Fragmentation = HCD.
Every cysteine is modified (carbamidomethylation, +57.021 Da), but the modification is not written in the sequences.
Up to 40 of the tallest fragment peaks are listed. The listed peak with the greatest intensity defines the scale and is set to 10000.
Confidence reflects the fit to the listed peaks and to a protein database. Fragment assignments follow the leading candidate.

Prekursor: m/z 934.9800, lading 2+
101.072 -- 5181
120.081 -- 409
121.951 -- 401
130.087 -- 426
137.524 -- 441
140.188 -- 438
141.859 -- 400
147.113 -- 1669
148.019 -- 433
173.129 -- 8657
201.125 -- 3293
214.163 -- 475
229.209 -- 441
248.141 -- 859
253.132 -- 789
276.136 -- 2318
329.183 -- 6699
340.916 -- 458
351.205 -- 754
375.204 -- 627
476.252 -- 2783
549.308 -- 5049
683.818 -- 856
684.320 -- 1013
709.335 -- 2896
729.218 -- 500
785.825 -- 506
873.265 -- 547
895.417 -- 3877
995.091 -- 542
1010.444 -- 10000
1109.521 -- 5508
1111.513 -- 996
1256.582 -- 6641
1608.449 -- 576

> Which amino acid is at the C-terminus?
That is lysine (K).

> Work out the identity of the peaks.
147.11 y1 | 351.21 y3 | 549.31 y5 | 709.34 y6 | 895.42 y7 | 1010.44 y8 | 1109.52 y9 | 1256.58 y10 | 130.09 y1-NH3 | 683.82 y11-H2O²⁺ | 173.13 int(SI-CO) | 201.13 int(SI) | 248.14 int(QF-CO) | 276.14 int(QF) | 329.18 int(SIQ) | 375.20 int(QFV) | 476.25 int(SIQF) | 101.07 imm Q | 120.08 imm F | 684.32 y11-H2O²⁺ M+1

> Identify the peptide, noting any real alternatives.
KRSIQFVDWCPTGFK
How sure: secure, 99%

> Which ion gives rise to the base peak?
m/z 1010.444 is y8: the last 8 residues (DWCPTGFK), charge 1+.

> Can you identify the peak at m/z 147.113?
Assignment for m/z 147.113: y1, i.e. the last residue (K), charge 1+.

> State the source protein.
Tubulin alpha-1B chain (TUBA1B, P68363), residues 338 to 352; number of other genes with the same peptide: 1.

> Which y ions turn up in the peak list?
y1, y3, y5, y6, y7, y8, y9 and y10.